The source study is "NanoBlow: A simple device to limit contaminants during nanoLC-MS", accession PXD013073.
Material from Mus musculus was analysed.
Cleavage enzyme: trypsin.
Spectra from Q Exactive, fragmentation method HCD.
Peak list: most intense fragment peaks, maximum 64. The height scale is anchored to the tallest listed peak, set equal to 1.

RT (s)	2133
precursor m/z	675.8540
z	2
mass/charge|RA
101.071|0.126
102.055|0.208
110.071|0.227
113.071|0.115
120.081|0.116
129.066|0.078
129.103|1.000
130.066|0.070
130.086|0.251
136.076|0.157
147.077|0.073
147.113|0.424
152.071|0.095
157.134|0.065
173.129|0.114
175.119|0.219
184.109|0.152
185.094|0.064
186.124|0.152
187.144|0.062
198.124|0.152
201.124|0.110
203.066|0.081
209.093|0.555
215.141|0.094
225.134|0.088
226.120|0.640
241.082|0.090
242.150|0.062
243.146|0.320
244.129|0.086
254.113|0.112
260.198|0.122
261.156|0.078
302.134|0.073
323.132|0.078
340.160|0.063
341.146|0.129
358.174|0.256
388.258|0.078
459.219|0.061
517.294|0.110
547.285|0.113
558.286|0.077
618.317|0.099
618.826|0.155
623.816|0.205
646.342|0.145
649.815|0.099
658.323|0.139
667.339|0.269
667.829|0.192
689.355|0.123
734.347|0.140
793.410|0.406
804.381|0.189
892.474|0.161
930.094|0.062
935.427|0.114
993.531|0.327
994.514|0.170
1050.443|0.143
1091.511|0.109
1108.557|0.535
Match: NKDTVFEEQIK (firm)
Modified residues: none
Chemical formula: C59H95N15O21
Calculated mass: 1349.6827 Da
Error: +8.0 ppm
Explained intensity: 59%
Cleavages seen: 10 of 10
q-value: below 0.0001
Organism: Mus musculus
Observed mass: 1349.693 Da
Residues whose order the peaks leave open: none
Annotated peaks: 101.071 imm. Q, 102.055 imm. E, 120.081 imm. F, 129.103 y1-H2O, 130.086 y1-NH3, 147.113 y1, 173.129 internal-TV-CO, 201.124 internal-TV, 225.134 b2-H2O, 226.120 b2-NH3, 242.150 internal-QI, 243.146 b2, 244.129 internal-KD, 260.198 y2, 340.160 b3-H2O, 341.146 b3-NH3, 358.174 b3, 388.258 y3, 459.219 b4, 517.294 y4, 558.286 b5, 618.826 y10 2+, 646.342 y5, 667.339 precursor-NH3 2+, 793.410 y6, 892.474 y7, 993.531 y8, 1091.511 b9, 1108.557 y9